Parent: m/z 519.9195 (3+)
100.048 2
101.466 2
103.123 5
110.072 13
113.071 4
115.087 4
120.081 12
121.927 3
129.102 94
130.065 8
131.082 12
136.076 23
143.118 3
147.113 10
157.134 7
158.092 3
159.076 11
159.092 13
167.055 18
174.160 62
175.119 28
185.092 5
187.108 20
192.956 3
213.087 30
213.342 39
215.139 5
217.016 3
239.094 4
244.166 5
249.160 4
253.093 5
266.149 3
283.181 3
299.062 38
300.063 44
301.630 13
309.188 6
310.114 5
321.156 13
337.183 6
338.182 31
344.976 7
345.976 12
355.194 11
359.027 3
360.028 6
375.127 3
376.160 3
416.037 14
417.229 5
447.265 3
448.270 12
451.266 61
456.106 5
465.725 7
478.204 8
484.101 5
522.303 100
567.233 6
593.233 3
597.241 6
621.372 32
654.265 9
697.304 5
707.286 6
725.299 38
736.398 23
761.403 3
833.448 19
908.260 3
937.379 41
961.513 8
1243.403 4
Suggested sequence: GTWDHGAPDVALYR - almost certain, 99%
Modifications: none | Mass error: -0.3 ppm | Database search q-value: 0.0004 | Observed mass: 1556.737 Da | Stretches of unproven order: G1-T2, W3-H5
Marked peaks: [(175.12, "y1"), (338.18, "y2"), (451.27, "y3"), (522.30, "y4"), (621.37, "y5"), (736.40, "y6"), (833.45, "y7"), (417.23, "y7^2"), (961.51, "y9"), (159.08, "b2"), (597.24, "b5"), (654.27, "b6"), (725.30, "b7"), (937.38, "b9"), (158.09, "y1-NH3"), (321.16, "y2-NH3"), (707.29, "b7-H2O"), (131.08, "a2"), (697.30, "a7"), (185.09, "internal PD-CO"), (213.09, "internal PD"), (253.09, "internal DH"), (310.11, "internal DHG"), (110.07, "H immonium"), (136.08, "Y immonium"), (159.09, "W immonium")]

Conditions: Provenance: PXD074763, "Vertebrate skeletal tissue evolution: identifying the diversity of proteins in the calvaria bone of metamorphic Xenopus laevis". The sample was prepared from Xenopus laevis. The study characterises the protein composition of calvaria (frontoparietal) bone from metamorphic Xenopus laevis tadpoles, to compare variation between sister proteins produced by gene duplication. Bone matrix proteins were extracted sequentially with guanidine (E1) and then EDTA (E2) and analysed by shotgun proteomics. Recorded for this sample: material: calvaria bone (frontoparietal); time: stage NF60 (metamorphic tadpole). The peptides come from proteins digested with trypsin. Data acquired on Q Exactive HF-X. Charge deconvolution was applied to those fragments whose charge was readable.